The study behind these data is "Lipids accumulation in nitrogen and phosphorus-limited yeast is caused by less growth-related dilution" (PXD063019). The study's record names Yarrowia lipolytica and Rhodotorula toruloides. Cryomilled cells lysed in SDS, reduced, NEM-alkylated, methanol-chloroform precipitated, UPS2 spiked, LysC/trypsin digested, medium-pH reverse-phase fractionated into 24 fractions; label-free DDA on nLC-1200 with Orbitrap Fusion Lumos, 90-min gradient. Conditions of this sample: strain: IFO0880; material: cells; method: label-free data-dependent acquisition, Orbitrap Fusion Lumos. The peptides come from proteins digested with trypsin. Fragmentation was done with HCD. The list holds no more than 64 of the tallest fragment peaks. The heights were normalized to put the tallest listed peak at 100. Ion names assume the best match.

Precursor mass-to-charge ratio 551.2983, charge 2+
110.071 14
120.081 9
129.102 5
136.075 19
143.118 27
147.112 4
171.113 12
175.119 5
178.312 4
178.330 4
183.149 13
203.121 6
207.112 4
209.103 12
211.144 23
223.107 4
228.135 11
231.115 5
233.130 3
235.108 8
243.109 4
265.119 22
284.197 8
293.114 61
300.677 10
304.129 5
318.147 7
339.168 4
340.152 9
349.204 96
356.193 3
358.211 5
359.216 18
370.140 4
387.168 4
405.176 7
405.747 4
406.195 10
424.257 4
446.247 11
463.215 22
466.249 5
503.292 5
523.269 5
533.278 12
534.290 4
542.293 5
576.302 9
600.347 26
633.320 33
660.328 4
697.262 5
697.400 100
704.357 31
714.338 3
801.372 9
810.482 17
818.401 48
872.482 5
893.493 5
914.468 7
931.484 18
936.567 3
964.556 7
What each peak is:
y1	147.112
y4	406.195
y5	463.215
y6	576.302
y7	633.320
y8	704.357
y9	818.401
y10	931.484
y10^2+	466.249
b2	171.113
b3	284.197
y1-18	129.102
y9-17	801.372
a2	143.118
precursor-18^2+	542.293
internal GLG	228.135
internal NAG	243.109
internal LNAG	356.193
Best candidate: GLLNAGLGGSDK (prob. 0.99)
PTMs: none
Elemental formula: C46H80N14O17
Theoretical neutral mass: 1100.5826 Da
Bond coverage: 8 of 11
Precursor neutral mass: 1100.582 Da
Residues the ladder does not order: G1-L2, G9-D11